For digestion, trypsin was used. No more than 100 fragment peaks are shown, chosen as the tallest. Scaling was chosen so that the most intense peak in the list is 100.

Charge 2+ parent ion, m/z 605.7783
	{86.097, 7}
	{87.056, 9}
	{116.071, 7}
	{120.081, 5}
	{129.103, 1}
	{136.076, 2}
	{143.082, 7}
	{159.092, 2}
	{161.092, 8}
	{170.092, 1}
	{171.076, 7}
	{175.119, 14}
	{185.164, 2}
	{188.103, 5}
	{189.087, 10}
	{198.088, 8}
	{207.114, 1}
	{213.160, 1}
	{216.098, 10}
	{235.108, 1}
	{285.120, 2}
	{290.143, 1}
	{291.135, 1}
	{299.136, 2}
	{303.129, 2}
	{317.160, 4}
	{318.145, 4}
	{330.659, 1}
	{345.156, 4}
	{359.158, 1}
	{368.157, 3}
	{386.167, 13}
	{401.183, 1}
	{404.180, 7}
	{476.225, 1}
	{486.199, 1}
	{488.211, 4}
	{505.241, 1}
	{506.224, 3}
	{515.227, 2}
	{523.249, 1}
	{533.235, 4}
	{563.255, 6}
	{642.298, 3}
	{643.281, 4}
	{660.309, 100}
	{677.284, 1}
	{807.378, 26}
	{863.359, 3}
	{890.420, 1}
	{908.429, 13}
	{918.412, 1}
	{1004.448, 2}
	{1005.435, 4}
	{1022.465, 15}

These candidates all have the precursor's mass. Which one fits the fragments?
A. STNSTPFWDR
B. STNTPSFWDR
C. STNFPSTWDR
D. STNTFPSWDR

STNTFPSWDR, labeled D. Ion matches (b and y): 7 for A, 9 for B, 7 for C and 12 for D.

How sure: 99%
Peak identities:
- imm N, 87.056
- imm F, 120.081
- imm W, 159.092
- a2, 161.092
- b2-H2O, 171.076
- y1, 175.119
- internal TN-CO, 188.103
- b2, 189.087
- internal TN-H2O, 198.088
- internal TN, 216.098
- b3-H2O, 285.120
- y2, 290.143
- b3, 303.129
- y5++, 330.659
- b4-H2O, 386.167
- b4, 404.180
- y3, 476.225
- internal PSWD, 486.199
- b5-H2O, 533.235
- y4, 563.255
- y5-H2O, 642.298
- y5-NH3, 643.281
- y5, 660.309
- y6, 807.378
- y7-H2O, 890.420
- y7, 908.429
- y8-H2O, 1004.448
- y8-NH3, 1005.435
- y8, 1022.465